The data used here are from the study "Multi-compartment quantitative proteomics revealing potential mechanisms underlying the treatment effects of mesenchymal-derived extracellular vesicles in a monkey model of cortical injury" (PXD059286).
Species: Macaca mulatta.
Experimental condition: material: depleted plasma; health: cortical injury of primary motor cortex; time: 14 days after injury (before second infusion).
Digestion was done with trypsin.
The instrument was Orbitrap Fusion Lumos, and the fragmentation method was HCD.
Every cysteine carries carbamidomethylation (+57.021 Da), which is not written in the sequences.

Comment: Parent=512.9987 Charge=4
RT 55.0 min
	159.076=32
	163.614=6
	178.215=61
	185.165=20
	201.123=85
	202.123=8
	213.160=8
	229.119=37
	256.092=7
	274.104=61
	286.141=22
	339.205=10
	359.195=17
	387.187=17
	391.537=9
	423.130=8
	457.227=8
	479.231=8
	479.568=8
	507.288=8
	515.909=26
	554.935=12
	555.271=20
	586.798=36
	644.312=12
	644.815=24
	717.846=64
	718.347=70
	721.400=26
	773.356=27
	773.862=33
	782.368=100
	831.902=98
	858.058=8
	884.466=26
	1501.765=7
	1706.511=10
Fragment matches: 159.076: b2, 185.165: IV-CO internal, 201.123: DI-CO internal, 213.160: IV internal, 229.119: DI internal, 256.092: b3-H2O, 274.104: b3, 286.141: GDI internal, 359.195: a4, 387.187: b4, 391.537: y9^3+, 457.227: DIVE internal, 554.935: y13^3+, 555.271: y13^3+ iso1, 586.798: y9^2+, 644.312: y10^2+, 717.846: y11^2+, 718.347: y11^2+ iso1, 721.400: y6, 773.356: y12-H2O^2+, 773.862: y12-H2O^2+ iso1, 782.368: y12^2+, 831.902: y13^2+, 884.466: y7
Interpretation: TGDIVEFDCKYGYRPTK 0.99
Modified residues: only the fixed ones
Formula: C91H137N23O29S
Precursor mass error: -0.8 ppm
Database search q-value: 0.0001
Measured neutral mass: 2047.966 Da
Residues whose order the peaks leave open: T1-G2, C9-K10, G12-K17